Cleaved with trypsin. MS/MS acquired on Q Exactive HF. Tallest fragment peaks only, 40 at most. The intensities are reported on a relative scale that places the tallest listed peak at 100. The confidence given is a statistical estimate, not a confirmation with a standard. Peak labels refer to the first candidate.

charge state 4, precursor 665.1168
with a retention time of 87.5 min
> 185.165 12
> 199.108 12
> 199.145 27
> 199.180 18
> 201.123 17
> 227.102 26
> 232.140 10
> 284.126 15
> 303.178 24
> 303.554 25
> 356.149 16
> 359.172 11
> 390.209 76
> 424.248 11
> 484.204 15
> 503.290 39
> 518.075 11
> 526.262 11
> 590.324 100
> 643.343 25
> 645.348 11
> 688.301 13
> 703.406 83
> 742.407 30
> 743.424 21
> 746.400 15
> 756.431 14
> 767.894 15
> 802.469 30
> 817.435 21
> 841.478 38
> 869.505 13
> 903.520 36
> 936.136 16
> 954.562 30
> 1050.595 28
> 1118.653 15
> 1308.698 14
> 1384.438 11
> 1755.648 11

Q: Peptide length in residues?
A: 25 residues.

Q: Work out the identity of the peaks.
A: int(PE-CO) at 199.11; b2 at 199.15; int(TV) at 201.12; int(PE) at 227.10; y2 at 232.14; y3 at 303.18; y4 at 390.21; int(PEEQ) at 484.20; y5 at 503.29; y6 at 590.32; y12-H2O++ at 645.35; y7 at 703.41; b7 at 742.41; y8 at 802.47; b8 at 841.48; y9 at 903.52; b9 at 954.56; y10 at 1050.60

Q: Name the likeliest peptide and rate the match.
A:
1) VVFGPELVLLGPEEQFTVLSLSAGR (prob. 99%)